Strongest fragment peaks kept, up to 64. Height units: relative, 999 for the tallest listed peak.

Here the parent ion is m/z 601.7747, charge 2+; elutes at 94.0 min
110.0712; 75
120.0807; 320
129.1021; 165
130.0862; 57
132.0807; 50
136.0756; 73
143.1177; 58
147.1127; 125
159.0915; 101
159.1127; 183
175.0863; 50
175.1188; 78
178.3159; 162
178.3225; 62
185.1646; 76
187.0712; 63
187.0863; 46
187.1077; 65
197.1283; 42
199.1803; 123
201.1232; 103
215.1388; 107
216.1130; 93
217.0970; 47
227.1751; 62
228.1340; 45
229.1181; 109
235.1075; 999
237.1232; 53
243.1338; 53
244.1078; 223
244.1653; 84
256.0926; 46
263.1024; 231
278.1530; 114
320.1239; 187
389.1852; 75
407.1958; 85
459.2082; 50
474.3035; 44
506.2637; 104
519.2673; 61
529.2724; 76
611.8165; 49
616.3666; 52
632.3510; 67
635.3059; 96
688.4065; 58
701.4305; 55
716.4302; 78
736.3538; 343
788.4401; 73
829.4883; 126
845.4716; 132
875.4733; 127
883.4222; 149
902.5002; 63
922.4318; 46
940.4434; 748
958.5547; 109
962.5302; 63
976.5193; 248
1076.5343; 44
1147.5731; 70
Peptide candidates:
1. DFGFTEVEMK (confident, 99%)
Molecular formula: C54H79N11O18S
Monoisotopic mass: 1201.5325 Da
Share of listed intensity explained: 52%
Bond coverage: 8 of 9
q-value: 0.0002
Observed mass: 1201.535 Da
Peak labels:
147.1127	y1
278.1530	y2
407.1958	y3
506.2637	y4
635.3059	y5
736.3538	y6
883.4222	y7
940.4434	y8
263.1024	b2
320.1239	b3
129.1021	y1-H2O
130.0862	y1-NH3
389.1852	y3-H2O
922.4318	y8-H2O
235.1075	a2
201.1232	internal-EV-CO
229.1181	internal-EV
459.2082	internal-TEVE
120.0807	immonium F

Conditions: Experimental condition: organism: Homo sapiens; method: Orbitrap Fusion Lumos, trypsin digest, EThcD. Proteins were subjected to digestion with trypsin. For these spectra the fragmentation method was HCD.